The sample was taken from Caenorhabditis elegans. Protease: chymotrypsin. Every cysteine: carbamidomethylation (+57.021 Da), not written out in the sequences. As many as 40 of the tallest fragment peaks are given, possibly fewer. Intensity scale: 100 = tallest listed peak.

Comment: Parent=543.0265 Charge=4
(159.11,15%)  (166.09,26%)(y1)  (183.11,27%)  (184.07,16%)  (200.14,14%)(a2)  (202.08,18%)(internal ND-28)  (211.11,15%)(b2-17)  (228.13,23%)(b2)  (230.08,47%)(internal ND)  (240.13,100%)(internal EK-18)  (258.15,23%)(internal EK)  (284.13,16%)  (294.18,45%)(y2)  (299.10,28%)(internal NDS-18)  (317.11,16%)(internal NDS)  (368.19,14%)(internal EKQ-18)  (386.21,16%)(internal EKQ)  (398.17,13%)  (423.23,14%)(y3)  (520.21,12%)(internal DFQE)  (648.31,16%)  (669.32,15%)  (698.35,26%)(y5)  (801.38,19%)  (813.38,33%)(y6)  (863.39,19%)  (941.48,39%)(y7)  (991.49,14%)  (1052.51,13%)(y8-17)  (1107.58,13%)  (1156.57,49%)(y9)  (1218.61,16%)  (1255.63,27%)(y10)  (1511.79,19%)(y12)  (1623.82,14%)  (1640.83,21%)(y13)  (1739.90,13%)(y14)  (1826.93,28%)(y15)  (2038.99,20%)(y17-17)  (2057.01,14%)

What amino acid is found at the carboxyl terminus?
Phenylalanine, i.e. F.

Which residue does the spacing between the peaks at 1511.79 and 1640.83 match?
Taking the difference yields 129.04, in agreement with glutamate (E), residue mass 129.04.

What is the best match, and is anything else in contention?
1. INDSVEKQVSQKDFQEKF (confidence 0.99)

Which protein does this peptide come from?
ATP synthase F(0) complex subunit B1, mitochondrial (asb-1, Q20053), residues 271 to 288.

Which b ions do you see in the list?
b2.